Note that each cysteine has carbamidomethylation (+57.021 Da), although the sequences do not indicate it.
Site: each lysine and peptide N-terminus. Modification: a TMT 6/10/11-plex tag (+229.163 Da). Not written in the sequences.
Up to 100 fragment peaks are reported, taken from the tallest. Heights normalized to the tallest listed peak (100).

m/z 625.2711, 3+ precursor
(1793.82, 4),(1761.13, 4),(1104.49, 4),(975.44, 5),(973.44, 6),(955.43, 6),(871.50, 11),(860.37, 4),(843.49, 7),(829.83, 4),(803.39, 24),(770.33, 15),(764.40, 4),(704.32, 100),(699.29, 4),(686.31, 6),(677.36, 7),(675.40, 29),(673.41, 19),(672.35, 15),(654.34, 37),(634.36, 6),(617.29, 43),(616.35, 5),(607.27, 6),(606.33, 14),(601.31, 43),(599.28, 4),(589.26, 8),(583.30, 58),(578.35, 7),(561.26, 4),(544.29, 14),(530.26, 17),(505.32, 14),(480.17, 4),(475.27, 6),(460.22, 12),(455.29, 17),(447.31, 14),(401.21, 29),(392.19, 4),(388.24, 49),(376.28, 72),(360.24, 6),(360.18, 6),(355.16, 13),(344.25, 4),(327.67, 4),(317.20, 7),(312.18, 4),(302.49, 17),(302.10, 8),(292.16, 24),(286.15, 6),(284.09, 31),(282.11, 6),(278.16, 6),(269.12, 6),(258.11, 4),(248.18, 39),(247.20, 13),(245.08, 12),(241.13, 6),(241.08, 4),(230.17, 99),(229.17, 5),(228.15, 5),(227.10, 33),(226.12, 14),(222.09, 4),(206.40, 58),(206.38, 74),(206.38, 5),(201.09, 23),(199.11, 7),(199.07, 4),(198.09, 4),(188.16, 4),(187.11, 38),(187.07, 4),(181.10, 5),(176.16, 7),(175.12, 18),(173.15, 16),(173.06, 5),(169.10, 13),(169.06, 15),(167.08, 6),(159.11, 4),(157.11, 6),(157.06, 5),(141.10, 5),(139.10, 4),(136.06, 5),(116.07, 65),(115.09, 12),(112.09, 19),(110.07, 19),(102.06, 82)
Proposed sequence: SASS[Phospho]GAEGDVSSEREP
Confidence: 95%
Runners-up: SAS[Phospho]SGAEGDVSSEREP [5%]
Formula: C68[13C]4H118N20[15N]O35P
Precursor mass error: -1.4 ppm
Intensity explained: 44%
Source protein: D-aminoacyl-tRNA deacylase 1 (DTD1, Q8TEA8)
Residues: 194-209
Observed mass: 1872.791 Da
Order not fixed by the main ion series: S4-G5, G8-D9, R14-E15
Ions assigned (best match):
mz,ion
704.32,y6
230.17,whole tag
102.06,immonium E
116.07,y1
388.24,b2
617.29,y5
601.31,b5-H3PO4
227.10,y2-H2O
284.09,int. EGD-H2O
401.21,y3
803.39,y7
112.09,immonium R-NH3
530.26,y4
770.33,b6
672.35,b6-H3PO4
544.29,b4-H3PO4
460.22,int. SSER
302.10,int. EGD
317.20,b1
973.44,b9-H3PO4
360.24,a2
686.31,y6-H2O
475.27,b3
975.44,y9
699.29,b5
258.11,int. GAE
599.28,y5-H2O

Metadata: Source species: Homo sapiens. Experimental condition: strain: MCF-7; material: cells; mixed conditions: estrogen; estrogen plus rapamycin. Spectra from Q Exactive.